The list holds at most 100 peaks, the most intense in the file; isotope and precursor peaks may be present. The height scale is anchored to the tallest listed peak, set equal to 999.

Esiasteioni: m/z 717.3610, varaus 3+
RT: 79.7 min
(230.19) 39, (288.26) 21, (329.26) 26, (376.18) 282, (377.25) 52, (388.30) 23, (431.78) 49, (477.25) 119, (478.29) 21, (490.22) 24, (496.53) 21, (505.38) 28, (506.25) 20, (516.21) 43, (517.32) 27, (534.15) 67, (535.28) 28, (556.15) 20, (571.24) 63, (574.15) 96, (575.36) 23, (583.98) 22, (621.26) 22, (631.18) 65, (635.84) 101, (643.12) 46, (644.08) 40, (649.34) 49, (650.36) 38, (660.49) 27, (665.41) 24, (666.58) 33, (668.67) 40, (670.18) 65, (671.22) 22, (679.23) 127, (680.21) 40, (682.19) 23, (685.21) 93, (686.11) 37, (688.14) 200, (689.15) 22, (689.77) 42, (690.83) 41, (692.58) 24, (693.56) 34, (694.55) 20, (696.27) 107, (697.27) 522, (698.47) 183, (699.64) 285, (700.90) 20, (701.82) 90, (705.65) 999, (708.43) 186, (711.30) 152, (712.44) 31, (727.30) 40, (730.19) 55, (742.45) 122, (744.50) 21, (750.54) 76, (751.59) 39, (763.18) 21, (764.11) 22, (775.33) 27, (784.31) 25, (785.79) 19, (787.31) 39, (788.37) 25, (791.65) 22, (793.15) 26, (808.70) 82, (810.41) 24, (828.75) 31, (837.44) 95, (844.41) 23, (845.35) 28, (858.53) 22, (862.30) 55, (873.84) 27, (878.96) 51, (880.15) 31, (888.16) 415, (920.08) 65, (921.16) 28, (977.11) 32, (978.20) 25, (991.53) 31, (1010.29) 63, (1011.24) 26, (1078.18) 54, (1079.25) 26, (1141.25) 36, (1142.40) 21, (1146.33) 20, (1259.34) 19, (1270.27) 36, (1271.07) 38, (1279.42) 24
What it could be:
1. (tmt)-VDGPVPSEMESSGN(deam)GTK(tmt): 95%
Mods: a TMT 6/10/11-plex tag on the N-terminus, deamidation on N14 and a TMT 6/10/11-plex tag on K17
Calculated monoisotopic mass: 2149.0615 Da
Precursor mass error: -0.1 ppm
Matched intensity: 33%
Backbone bonds with an ion: 6 of 16
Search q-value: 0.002
From protein: Melanoma inhibitory activity protein 2 (Mia2, Q91ZV0)
Stretches of unproven order: D2-V5, P6-G13
Marked peaks: y1 = 376.18; y2 = 477.25; y3 = 534.15; y4 = 649.34; y12++ = 727.30; b1 = 329.26; b5 = 697.27; b14++ = 808.70; b15++ = 837.44; b16++ = 888.16; y6-H2O = 775.33; b13-H2O++ = 742.45; p-H2O+++ = 711.30; y1 iso1 = 377.25; y2 iso1 = 478.29; y3 iso1 = 535.28; b5 iso1 = 698.47

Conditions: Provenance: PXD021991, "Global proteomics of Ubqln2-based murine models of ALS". Organisms in this study: Homo sapiens and Mus musculus. The sample: material: hippocampus; tmt channels: Ubqln2 knockout and wild type littermates mixed; method: TMT10-plex SPS-MS3, Orbitrap Fusion; fraction: 7. Peptides were produced with trypsin as the protease. The fragmentation method was CID. Fragments were measured at unit resolution, so match them within 0.5 m/z.